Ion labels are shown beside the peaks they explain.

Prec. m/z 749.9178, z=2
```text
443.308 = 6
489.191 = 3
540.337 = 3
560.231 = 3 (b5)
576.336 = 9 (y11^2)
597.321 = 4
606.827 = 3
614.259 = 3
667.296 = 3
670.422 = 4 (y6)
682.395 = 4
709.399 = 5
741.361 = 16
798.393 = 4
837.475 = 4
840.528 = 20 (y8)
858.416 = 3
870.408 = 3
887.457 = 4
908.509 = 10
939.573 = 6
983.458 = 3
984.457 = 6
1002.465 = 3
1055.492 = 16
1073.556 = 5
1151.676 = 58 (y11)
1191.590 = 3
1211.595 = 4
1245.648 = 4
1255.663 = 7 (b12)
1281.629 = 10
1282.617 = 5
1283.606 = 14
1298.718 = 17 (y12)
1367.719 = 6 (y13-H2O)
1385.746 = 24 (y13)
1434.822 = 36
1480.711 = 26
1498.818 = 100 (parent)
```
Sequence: ISM(+15.99)PDVGLNLKAPK, very high, 99%
Chemical formula: C66H115N17O20S
Calculated mass: 1497.8225 Da
Bond coverage: 7 of 13
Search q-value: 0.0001
From protein: Neuroblast differentiation-associated protein AHNAK (AHNAK, Q09666)

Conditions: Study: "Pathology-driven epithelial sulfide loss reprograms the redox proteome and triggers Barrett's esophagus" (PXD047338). Sample source (organism): Homo sapiens. Sample conditions: material: esophageal biopsy. The peptides come from proteins digested with trypsin. Instrument of acquisition: timsTOF Pro 2.